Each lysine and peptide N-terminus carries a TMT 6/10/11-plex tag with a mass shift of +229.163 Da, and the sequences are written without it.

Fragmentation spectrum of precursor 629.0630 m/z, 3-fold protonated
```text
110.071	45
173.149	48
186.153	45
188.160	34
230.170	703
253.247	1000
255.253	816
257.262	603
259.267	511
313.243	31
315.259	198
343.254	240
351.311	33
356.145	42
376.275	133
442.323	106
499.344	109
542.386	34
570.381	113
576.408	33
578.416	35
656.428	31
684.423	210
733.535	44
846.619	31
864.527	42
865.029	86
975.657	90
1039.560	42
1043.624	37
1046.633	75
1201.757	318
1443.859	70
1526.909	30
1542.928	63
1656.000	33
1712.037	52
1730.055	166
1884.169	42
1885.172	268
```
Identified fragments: tag ion at 230.17; a1 at 315.26; b1 at 343.25; internal-PEE at 356.15; y1 at 376.28; b2 at 442.32; b3 at 499.34; a4 at 542.39; b4 at 570.38; a5 at 656.43; b5 at 684.42; y2 at 733.54; y3 at 846.62; y4 at 975.66; b8 at 1039.56; y6 at 1201.76; y9 at 1443.86; y10 at 1542.93; precursor at 1885.17
Leading candidate: IVGANPEELKK, 0.99
Molecular formula: C77[13C]12H152N17[15N]3O23; Calculated monoisotopic mass: 1884.1653 Da; Intensity explained: 43%; Bonds covered: 9 of 10; Protein: Thioredoxin-like protein cxxs1 (KIW84_015597, A0A9D5H0M8); Protein positions: 102-112; Species: Pisum sativum; Precursor neutral mass: 1884.167 Da; Order not shown by the fragments: P6-E7

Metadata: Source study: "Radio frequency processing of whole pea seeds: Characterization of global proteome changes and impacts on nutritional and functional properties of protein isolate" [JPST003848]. Species: Lathyrus oleraceus subsp. oleraceus. Sample details: material: seed protein isolate. Proteins were digested with trypsin. Spectrometer: Q Exactive.